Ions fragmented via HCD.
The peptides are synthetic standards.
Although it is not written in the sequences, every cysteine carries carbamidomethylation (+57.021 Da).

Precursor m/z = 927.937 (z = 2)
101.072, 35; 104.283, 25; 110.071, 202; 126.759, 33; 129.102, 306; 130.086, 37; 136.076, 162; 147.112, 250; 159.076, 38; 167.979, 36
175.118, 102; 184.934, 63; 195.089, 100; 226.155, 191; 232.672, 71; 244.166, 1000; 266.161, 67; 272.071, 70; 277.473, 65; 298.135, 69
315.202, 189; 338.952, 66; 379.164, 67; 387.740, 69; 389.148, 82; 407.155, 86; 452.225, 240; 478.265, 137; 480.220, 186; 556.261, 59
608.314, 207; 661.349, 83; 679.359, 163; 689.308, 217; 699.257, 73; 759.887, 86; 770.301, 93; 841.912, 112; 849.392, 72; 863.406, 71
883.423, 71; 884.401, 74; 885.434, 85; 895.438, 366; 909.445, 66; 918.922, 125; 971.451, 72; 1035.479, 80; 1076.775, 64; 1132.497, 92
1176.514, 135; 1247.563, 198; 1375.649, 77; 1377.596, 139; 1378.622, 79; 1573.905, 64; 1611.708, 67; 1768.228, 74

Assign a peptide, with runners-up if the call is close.
GDIGHKAYEYQDYAPK (0.99)

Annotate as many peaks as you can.
147.11: y1
244.17: y2
315.20: y3
478.27: y4
1176.51: y9
1247.56: y10
1375.65: y11
841.91: y14++
480.22: b5
608.31: b6
679.36: b7
971.45: b9
1377.60: b12
689.31: b12++
1611.71: b14
129.10: y1-H2O
130.09: y1-NH3
226.16: y2-H2O
661.35: b7-H2O
452.23: a5
918.92: parent-H2O++
195.09: int GH
266.16: int HK
407.16: int YQD
101.07: imm. Q
110.07: imm. H
136.08: imm. Y

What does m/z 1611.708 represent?
m/z 1611.708 is identified as b14, representing the first 14 residues (GDIGHKAYEYQDYA), charge 1+.

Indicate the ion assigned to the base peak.
m/z 244.166 represents y2, namely the last 2 residues (PK), charge 1+.

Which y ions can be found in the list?
y1, y2, y3, y4, y9, y10, y11 and y14.